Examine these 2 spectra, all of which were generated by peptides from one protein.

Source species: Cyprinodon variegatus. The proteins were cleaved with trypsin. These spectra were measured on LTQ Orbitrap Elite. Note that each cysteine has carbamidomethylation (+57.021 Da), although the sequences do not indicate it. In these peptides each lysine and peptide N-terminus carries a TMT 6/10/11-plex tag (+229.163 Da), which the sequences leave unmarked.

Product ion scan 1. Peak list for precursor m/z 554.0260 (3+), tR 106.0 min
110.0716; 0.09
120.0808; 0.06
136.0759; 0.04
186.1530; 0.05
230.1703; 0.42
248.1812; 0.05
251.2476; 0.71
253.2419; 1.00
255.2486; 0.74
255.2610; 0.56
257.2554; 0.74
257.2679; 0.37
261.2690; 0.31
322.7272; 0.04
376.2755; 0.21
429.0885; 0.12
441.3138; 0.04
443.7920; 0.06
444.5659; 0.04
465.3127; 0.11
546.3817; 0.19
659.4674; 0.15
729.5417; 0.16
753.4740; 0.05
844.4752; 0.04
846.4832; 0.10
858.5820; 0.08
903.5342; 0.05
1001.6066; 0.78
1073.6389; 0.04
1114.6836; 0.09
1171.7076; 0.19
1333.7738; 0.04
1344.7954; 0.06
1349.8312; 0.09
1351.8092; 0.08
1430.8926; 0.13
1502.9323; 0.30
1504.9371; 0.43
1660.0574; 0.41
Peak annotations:
- 230.1703: cleaved tag
- 322.7272: b(2)++
- 376.2755: y(1)
- 443.7920: b(4)++
- 546.3817: y(3)
- 659.4674: y(4)
- 729.5417: a(3)
- 903.5342: y(6)
- 1001.6066: b(5)
- 1073.6389: y(8)
- 1114.6836: b(6)
- 1171.7076: b(7)
- 1660.0574: precursor
Sequence: KGLEDLGLK
Confidence: firm, 99%

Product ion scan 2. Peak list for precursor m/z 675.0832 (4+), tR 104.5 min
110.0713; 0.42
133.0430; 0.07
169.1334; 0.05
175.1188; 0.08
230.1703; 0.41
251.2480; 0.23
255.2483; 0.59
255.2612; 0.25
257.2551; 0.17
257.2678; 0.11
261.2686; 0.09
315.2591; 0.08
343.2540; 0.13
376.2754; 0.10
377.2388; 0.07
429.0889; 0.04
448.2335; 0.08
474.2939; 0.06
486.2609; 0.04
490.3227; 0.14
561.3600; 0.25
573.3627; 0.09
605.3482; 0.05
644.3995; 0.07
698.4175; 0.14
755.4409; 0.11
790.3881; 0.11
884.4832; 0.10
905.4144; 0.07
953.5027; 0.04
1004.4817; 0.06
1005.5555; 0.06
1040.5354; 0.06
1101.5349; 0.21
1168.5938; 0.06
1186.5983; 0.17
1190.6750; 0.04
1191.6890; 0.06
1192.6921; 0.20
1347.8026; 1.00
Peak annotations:
- 110.0713: immonium H
- 133.0430: immonium C(cam)
- 175.1188: y(1)
- 230.1703: cleaved tag
- 377.2388: b(1)
- 448.2335: y(3)
- 486.2609: b(7)++
- 490.3227: b(2)
- 561.3600: b(3)
- 698.4175: b(4)
- 755.4409: b(5)
- 790.3881: y(7)
- 884.4832: b(6)
- 905.4144: y(8)
- 953.5027: b(7)-H2O
- 1004.4817: y(9)
- 1040.5354: b(8)-H2O
- 1101.5349: y(10)
- 1168.5938: b(10)-H2O
- 1186.5983: b(10)
Sequence: FLAHGESSAGLCHPVDGIGDICR
Confidence: firm, 99%

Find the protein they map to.
Alanine--glyoxylate aminotransferase (A0A3Q2FHK7).

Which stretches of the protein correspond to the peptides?
FLAHGESSAGLCHPVDGIGDICR (188-210), KGLEDLGLK (337-345).

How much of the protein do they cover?
In residues: 32 of 429, or 7%.